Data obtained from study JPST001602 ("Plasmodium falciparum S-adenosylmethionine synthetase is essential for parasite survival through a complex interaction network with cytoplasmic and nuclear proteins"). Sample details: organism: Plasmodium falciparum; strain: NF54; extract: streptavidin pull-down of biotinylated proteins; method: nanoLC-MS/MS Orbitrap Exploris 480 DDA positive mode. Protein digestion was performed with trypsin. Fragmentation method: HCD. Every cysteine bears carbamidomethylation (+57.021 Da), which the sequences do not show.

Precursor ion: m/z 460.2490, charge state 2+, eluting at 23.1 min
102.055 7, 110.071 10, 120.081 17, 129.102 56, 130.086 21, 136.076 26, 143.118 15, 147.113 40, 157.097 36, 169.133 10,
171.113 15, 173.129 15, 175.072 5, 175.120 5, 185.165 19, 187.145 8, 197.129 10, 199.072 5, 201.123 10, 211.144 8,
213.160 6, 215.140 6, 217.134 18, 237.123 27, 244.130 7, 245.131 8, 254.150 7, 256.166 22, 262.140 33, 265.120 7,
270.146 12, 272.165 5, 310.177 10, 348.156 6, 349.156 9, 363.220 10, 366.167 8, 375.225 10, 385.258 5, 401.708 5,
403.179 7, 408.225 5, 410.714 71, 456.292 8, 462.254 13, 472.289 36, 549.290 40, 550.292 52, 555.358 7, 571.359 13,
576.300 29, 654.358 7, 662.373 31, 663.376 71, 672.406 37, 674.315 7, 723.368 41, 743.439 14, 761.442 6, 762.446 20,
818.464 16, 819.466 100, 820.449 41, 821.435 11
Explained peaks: y1 +K at 147.113, y2 +D at 262.140, y3 +L at 375.225, y5 +SN at 576.300, y6 +F at 723.368, y7^2 +P at 410.714, b2 +VP at 197.129, y1-H2O at 129.102, y1-NH3 at 130.086, y2-H2O at 244.130, y7-H2O^2 at 401.708, a2 at 169.133, int. PFSNLD at 674.315, immonium F at 120.081
Hits:
#1 VPFSNLDK: confident, 99%
Chemical formula: C42H66N10O13
Precursor error: +2.6 ppm
Bonds covered: 6 of 7
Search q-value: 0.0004
Precursor neutral mass: 918.483 Da
Stretches of unproven order: S4-N5